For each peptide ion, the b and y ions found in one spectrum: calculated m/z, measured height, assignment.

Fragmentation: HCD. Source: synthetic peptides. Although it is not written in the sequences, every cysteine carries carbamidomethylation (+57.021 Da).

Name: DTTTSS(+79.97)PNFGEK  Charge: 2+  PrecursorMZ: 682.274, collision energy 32
1147.467|13 [y10] 1046.419|32 [y9]
945.371|41 [y8] 858.339|16 [y7]
691.341|100 [y6] 594.288|8 [y5]
574.237|3 [y10²⁺] 523.713|3 [y9²⁺]
480.245|23 [y4] 333.177|33 [y3]
276.155|7 [y2] 217.082|27 [b2]
147.113|20 [y1]

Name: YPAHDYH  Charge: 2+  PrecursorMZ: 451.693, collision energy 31
739.316|14 [y6] 642.263|44 [y5]
584.246|27 [b5] 571.226|35 [y4]
434.167|29 [y3] 370.162|100 [y6²⁺]
321.635|10 [y5²⁺] 319.140|44 [y2]
286.117|21 [y4²⁺] 261.123|14 [b2]
156.077|62 [y1]

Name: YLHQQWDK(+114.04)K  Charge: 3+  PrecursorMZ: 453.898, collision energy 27
971.437|10 [b7] 946.474|9 [y6]
856.410|2 [b6] 818.416|6 [y5]
690.357|31 [y4] 670.331|31 [b5]
607.291|2 [b8²⁺] 598.812|51 [y8²⁺]
542.272|100 [b4] 504.278|67 [y3]
486.222|7 [b7²⁺] 473.741|2 [y6²⁺]
428.709|11 [b6²⁺] 414.214|41 [b3]
389.251|58 [y2] 345.682|4 [y4²⁺]
335.669|9 [b5²⁺] 277.155|14 [b2]
271.640|6 [b4²⁺] 252.642|1 [y3²⁺]
195.129|5 [y2²⁺] 147.113|13 [y1]

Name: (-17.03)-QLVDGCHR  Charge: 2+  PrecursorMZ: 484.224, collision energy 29
793.330|3 [b7] 743.325|14 [y6]
644.257|100 [y5] 529.230|68 [y4]
496.240|3 [b5] 472.209|11 [y3]
439.219|7 [b4] 428.708|3 [y7²⁺]
372.166|44 [y6²⁺] 324.192|14 [b3]
322.632|46 [y5²⁺] 312.178|18 [y2]
265.119|40 [y4²⁺] 225.123|6 [b2]
175.119|17 [y1]

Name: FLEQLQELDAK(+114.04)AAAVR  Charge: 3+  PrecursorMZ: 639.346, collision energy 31
1398.770|6 [y12] 1285.686|16 [y11]
1157.627|31 [y10] 1116.557|2 [b9]
1028.585|33 [y9] 1001.530|2 [b8]
915.501|62 [y8] 888.446|7 [b7]
884.981|11 [y15²⁺] 828.439|40 [y14²⁺]
800.474|38 [y7] 763.918|12 [y13²⁺]
759.404|7 [b6] 729.437|30 [y6]
699.889|34 [y12²⁺] 643.347|16 [y11²⁺]
631.345|12 [b5] 579.317|10 [y10²⁺]
518.261|12 [b4] 514.796|10 [y9²⁺]
487.299|100 [y5] 458.254|13 [y8²⁺]
416.262|47 [y4] 400.741|21 [y7²⁺]
390.202|14 [b3] 365.222|16 [y6²⁺]
345.224|29 [y3] 274.187|12 [y2]
261.160|66 [b2] 175.119|23 [y1]

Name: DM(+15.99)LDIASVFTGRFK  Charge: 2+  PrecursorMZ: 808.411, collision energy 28
1469.709|1 [b13] 1353.753|17 [y12]
1322.641|3 [b12] 1240.668|31 [y11]
1125.641|35 [y10] 1012.557|100 [y9]
941.520|71 [y8] 861.402|3 [b8]
854.488|24 [y7] 762.334|7 [b7]
755.420|68 [y6] 750.898|31 [y13²⁺]
735.358|2 [b13²⁺] 677.380|26 [y12²⁺]
675.302|19 [b6] 661.824|2 [b12²⁺]
620.838|9 [y11²⁺] 608.352|26 [y5]
604.265|27 [b5] 563.324|11 [y10²⁺]
507.304|23 [y4] 506.782|2 [y9²⁺]
491.181|98 [b4] 450.282|3 [y3]
376.154|28 [b3] 294.181|8 [y2]
263.070|92 [b2] 147.113|7 [y1]

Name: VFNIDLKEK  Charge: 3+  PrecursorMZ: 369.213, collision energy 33
859.488|28 [y7] 745.445|48 [y6]
632.361|100 [y5] 517.334|55 [y4]
503.782|2 [y8²⁺] 430.248|4 [y7²⁺]
404.250|64 [y3] 373.226|4 [y6²⁺]
361.187|6 [b3] 276.155|41 [y2]
259.171|14 [y4²⁺] 247.144|13 [b2]
202.629|1 [y3²⁺] 147.113|23 [y1]

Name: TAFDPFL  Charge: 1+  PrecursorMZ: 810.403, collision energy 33
679.309|5 [b6] 532.240|5 [b5]
491.250|13 [y4] 435.187|14 [b4]
376.223|100 [y3] 320.160|6 [b3]
279.170|36 [y2] 173.092|34 [b2]

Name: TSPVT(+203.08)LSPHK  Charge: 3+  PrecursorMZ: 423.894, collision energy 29
581.341|60 [y5] 468.257|78 [y4]
385.208|13 [b4] 381.224|100 [y3]
286.140|8 [b3] 284.172|35 [y2]
189.087|89 [b2] 147.113|30 [y1]

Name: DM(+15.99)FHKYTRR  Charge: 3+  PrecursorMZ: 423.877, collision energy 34
723.426|3 [y5] 595.331|4 [y4]
577.798|2 [y8²⁺] 504.280|100 [y7²⁺]
432.268|3 [y3] 430.746|69 [y6²⁺]
362.217|29 [y5²⁺] 298.169|9 [y4²⁺]
263.070|11 [b2] 216.638|1 [y3²⁺]
175.119|21 [y1]

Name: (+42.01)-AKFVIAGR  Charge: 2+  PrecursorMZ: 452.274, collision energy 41
790.493|3 [y7] 662.398|91 [y6]
515.330|100 [y5] 488.287|3 [b4]
416.262|71 [y4] 395.750|1 [y7²⁺]
389.218|22 [b3] 303.178|31 [y3]
242.150|11 [b2] 232.140|12 [y2]
175.119|39 [y1]

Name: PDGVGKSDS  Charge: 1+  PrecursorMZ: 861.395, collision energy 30
764.342|18 [y8] 756.352|70 [b8]
649.315|77 [y7] 641.325|35 [b7]
592.294|10 [y6] 554.293|89 [b6]
493.225|100 [y5] 436.204|39 [y4]
426.198|30 [b5] 369.177|59 [b4]
270.108|55 [b3] 213.087|13 [b2]

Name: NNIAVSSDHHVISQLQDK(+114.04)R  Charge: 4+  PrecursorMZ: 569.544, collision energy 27
1101.601|5 [y8] 988.517|23 [y7]
967.496|19 [y16²⁺] 931.977|16 [y15²⁺]
901.485|7 [y6] 882.443|71 [y14²⁺]
838.927|13 [y13²⁺] 773.426|35 [y5]
751.871|10 [b14²⁺] 737.897|11 [y11²⁺]
721.042|4 [y18³⁺] 687.842|4 [b13²⁺]
683.027|22 [y17³⁺] 669.368|7 [y10²⁺]
660.342|74 [y4] 645.333|75 [y16³⁺]
644.326|7 [b12²⁺] 621.654|32 [y15³⁺]
588.631|24 [y14³⁺] 559.620|3 [y13³⁺]
551.304|10 [y8²⁺] 532.284|44 [y3]
512.283|4 [b5] 494.762|7 [y7²⁺]
417.257|31 [y2] 413.214|10 [b4]
387.217|8 [y5²⁺] 342.177|41 [b3]
330.675|4 [y4²⁺] 229.093|100 [b2]
209.132|3 [y2²⁺] 175.119|5 [y1]

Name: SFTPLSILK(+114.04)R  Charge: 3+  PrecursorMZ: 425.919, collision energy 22
940.594|1 [y7] 843.541|6 [y6]
746.408|1 [b7] 730.457|23 [y5]
643.425|10 [y4] 633.324|6 [b6]
594.859|1 [y9²⁺] 546.292|3 [b5]
530.341|42 [y3] 521.324|100 [y8²⁺]
470.801|59 [y7²⁺] 422.274|4 [y6²⁺]
417.257|27 [y2] 365.732|3 [y5²⁺]
336.155|11 [b3] 322.216|5 [y4²⁺]
265.674|8 [y3²⁺] 235.108|28 [b2]
175.119|5 [y1]